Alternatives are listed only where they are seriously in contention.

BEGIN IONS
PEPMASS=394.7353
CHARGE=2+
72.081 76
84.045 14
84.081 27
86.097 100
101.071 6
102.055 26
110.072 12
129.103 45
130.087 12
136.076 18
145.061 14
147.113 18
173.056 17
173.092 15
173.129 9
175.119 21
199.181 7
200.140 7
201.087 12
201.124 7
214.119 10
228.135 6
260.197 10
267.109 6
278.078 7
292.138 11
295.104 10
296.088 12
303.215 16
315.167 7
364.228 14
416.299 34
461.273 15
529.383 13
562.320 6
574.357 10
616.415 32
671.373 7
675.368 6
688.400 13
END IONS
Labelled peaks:
147.113: y1 +K
260.197: y2 +L
416.299: y3 +R
616.415: y5 +IS
173.056: b2 +GN[+0.9840]
129.103: y1-H2O
130.087: y1-NH3
145.061: a2
84.081: K-NH3 immonium
86.097: L/I immonium
Leading candidate: GN[+0.9840]ISRLK
Confidence: 0.99
Other candidates: none
PTMs: deamidation on N2
Calculated monoisotopic mass: 787.4552 Da
Stretches of unproven order: G1-N2, I3-S4

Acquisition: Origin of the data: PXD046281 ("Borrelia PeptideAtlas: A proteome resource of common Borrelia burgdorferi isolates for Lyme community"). In terms of species, the sample is from Borreliella burgdorferi. Sample details: run type: fraction series; strain: B31-5A4; extract: total proteome, high pH reversed-phase fractionation; fraction: fraction 9.